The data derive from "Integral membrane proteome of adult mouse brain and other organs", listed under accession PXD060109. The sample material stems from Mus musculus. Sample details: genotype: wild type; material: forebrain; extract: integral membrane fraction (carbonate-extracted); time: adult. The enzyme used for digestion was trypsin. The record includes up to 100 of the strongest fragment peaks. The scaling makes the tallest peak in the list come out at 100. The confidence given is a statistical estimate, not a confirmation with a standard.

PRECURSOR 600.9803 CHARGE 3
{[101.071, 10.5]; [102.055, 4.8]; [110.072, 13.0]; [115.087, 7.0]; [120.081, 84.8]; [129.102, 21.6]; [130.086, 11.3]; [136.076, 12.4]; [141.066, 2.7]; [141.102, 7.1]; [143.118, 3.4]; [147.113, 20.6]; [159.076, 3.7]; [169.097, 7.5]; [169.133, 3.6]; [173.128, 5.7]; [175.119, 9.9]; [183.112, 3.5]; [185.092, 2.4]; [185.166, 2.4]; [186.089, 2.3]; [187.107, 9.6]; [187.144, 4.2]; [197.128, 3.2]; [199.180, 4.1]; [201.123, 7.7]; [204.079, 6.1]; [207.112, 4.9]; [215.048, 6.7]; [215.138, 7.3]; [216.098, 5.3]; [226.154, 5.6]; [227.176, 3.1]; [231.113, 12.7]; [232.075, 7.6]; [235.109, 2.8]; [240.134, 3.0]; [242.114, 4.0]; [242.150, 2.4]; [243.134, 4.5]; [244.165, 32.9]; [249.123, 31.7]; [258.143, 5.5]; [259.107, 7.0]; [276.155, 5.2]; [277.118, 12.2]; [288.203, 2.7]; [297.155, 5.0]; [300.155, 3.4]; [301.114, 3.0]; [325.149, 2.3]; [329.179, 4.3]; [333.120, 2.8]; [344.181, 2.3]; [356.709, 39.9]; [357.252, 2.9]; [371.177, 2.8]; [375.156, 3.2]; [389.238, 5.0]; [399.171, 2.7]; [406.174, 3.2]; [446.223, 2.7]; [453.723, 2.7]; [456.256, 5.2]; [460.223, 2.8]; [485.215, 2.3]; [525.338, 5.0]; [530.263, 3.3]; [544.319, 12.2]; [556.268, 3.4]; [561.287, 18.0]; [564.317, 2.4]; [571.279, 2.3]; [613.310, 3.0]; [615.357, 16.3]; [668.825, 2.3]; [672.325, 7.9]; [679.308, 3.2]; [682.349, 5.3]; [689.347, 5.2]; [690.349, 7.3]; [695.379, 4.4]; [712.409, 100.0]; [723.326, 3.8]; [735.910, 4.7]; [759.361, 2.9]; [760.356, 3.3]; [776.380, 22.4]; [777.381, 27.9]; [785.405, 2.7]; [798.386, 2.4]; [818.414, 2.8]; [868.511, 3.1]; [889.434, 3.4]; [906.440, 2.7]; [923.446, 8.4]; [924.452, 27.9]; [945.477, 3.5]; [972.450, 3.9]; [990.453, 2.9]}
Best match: LSQMGVTTDGVPAQQLR, very strong
Calculated monoisotopic mass: 1799.9200 Da; Intensity explained: 28%; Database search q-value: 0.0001; Protein match: Ras/Rap GTPase-activating protein SynGAP (Syngap1, F6SEU4); Organism: Mus musculus; Observed mass: 1799.919 Da; Order taken from the database: L1-S2, G5-T8
Peak identities:
175.119,y1
288.203,y2
544.319,y4
615.357,y5
712.409,y6
356.709,y6^2
868.511,y8
201.123,b2
329.179,b3
460.223,b4
818.414,b8
990.453,b10
695.379,y6-NH3
183.112,b2-H2O
972.450,b10-H2O
173.128,a2
240.134,int(GVT-H2O)
258.143,int(GVT)
297.155,int(PAQ)
101.071,imm. Q
Further peaks fit a co-eluting peptide: EFFSQGDLEK [z=2] - y1 147.113, y2 276.155, b2 277.118, y3 389.238, y5 561.287, y6 689.347, y7 776.380, y8 923.446